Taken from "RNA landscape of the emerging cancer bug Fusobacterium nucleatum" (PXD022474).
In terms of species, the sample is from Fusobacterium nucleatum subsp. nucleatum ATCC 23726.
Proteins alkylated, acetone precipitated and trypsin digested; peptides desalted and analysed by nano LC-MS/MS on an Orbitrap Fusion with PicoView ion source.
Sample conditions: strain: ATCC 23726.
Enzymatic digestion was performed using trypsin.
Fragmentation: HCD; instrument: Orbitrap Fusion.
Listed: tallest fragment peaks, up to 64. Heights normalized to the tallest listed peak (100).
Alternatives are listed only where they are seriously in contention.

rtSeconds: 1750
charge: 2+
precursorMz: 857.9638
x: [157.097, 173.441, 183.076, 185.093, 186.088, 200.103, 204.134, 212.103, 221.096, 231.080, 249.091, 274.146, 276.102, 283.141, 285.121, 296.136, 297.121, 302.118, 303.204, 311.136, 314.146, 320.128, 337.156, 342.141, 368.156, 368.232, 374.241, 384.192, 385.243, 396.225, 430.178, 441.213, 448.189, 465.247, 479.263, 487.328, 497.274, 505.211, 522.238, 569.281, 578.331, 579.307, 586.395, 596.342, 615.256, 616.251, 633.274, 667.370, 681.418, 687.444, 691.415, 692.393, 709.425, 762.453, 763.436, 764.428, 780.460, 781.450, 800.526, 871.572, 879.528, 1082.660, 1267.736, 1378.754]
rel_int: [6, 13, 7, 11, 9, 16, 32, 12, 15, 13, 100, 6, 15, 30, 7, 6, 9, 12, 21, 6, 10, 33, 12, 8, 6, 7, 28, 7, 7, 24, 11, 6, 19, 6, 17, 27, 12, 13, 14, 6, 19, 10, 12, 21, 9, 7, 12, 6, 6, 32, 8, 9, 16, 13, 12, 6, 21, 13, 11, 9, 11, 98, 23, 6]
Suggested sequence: M(+15.99)TAQGQPNAITVLAVGK
Match confidence: 99%
Formula: C73H127N21O24S | Monoisotopic mass: 1713.9084 Da | Intensity explained: 70% | Bond coverage: 13 of 16 | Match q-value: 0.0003 | Source protein: Fructose-1,6-bisphosphatase (glpX, D5RCD7) | Precursor neutral mass: 1713.913 Da | Stretches of unproven order: M1-T2, P7-N8, G16-K17
Peak annotations: 157.097 = internal VG, 185.093 = b2-CH4SO, 186.088 = internal QG, 200.103 = internal AQ, 204.134 = y2, 212.103 = internal PN, 221.096 = a2, 231.080 = b2-H2O, 249.091 = b2, 283.141 = internal GQP, 302.118 = b3-H2O, 303.204 = y3, 314.146 = internal QGQ, 320.128 = b3, 374.241 = y4, 384.192 = b4-CH4SO, 385.243 = internal AITV, 396.225 = internal PNAI, 430.178 = b4-H2O, 441.213 = b5-CH4SO, 448.189 = b4, 487.328 = y5, 497.274 = internal PNAIT, 505.211 = b5, 586.395 = y6, 596.342 = internal PNAITV, 615.256 = b6-H2O, 616.251 = b6-NH3, 633.274 = b6, 687.444 = y7, 800.526 = y8, 871.572 = y9, 1082.660 = y11, 1267.736 = y13